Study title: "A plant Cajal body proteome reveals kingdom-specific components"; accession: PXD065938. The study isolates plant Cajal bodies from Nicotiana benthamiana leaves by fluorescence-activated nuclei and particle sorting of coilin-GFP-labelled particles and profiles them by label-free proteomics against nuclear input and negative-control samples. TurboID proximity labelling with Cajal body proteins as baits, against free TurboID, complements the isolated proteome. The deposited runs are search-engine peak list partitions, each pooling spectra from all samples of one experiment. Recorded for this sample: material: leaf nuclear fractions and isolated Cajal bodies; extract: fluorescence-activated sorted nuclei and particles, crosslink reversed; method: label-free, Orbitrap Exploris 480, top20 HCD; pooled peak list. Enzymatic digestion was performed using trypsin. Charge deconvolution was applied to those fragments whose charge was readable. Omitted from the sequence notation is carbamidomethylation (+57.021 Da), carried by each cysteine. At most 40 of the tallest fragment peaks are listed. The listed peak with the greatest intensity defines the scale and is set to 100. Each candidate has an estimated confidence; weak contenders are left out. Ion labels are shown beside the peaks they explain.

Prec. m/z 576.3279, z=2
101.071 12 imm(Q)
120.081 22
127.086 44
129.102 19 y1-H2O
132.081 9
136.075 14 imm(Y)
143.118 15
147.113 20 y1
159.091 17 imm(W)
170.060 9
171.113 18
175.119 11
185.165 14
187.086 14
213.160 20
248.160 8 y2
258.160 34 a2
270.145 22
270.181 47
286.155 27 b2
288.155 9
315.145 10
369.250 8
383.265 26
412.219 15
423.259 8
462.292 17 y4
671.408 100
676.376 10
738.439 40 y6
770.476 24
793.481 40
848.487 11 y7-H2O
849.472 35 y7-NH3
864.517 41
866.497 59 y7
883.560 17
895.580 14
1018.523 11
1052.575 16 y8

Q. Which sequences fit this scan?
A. VWQYITLTK
Assignment confidence: 0.99
Next best: n/a

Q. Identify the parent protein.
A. Nuclear/nucleolar GTPase 2 (LOC104221013, A0A1U7W6L0, Nicotiana sylvestris), residues 343 to 351; the same sequence is also encoded elsewhere (other genes: 1).

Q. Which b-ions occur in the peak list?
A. b2.

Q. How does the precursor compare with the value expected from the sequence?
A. We calculate m/z 576.3266, so the error is +2.3 ppm.

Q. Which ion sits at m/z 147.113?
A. What appears at m/z 147.113 is y1, namely the last residue (K), charge 1+.